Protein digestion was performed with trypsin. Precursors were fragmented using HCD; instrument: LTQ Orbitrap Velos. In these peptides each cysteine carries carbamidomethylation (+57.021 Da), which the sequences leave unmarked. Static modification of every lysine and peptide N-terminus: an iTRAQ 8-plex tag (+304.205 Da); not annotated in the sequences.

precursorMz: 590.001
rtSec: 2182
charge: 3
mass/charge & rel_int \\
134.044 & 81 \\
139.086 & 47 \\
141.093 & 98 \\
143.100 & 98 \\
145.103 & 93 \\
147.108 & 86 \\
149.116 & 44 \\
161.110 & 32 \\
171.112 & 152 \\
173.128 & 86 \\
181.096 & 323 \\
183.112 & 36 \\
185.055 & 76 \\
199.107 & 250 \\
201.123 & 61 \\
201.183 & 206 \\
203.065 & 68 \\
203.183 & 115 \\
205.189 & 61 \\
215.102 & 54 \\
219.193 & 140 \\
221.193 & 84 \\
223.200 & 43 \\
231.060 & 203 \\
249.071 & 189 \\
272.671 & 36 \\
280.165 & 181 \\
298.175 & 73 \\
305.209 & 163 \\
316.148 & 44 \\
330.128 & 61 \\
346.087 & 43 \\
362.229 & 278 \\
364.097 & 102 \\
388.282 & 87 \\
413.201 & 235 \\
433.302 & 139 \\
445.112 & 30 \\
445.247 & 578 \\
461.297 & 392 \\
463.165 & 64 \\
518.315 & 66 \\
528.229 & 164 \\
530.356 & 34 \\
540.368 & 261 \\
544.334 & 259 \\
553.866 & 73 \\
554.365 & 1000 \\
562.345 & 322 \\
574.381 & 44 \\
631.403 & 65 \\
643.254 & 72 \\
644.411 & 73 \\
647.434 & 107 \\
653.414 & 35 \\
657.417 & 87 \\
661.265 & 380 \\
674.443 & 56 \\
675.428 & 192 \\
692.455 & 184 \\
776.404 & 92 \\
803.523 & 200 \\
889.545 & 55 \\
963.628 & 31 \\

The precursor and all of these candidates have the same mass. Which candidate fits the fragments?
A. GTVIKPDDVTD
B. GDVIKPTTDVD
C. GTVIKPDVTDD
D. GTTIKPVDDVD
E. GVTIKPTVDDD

E = GVTIKPTVDDD. How many b and y ions match? 6 for A, 2 for B, 7 for C, 4 for D and 11 for E.

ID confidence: near certain
What each peak is: 134.044 [y1]; 171.112 [internal PT-CO]; 173.128 [internal VT-CO]; 181.096 [internal PT-H2O]; 183.112 [internal VT-H2O]; 199.107 [internal PT]; 201.123 [internal VT]; 215.102 [internal VD]; 231.060 [y2-H2O]; 249.071 [y2]; 280.165 [internal PTV-H2O]; 298.175 [internal PTV]; 305.209 [intact tag]; 316.148 [internal TVD]; 330.128 [internal VDD]; 346.087 [y3-H2O]; 362.229 [b1]; 364.097 [y3]; 413.201 [internal PTVD]; 433.302 [a2]; 461.297 [b2]; 463.165 [y4]; 528.229 [internal PTVDD]; 530.356 [internal KP]; 544.334 [b3-H2O]; 554.365 [b5++]; 562.345 [b3]; 631.403 [internal KPT]; 643.254 [y6-H2O]; 644.411 [b7-H2O++]; 647.434 [a4]; 653.414 [b7++]; 657.417 [b4-H2O]; 661.265 [y6]; 675.428 [b4]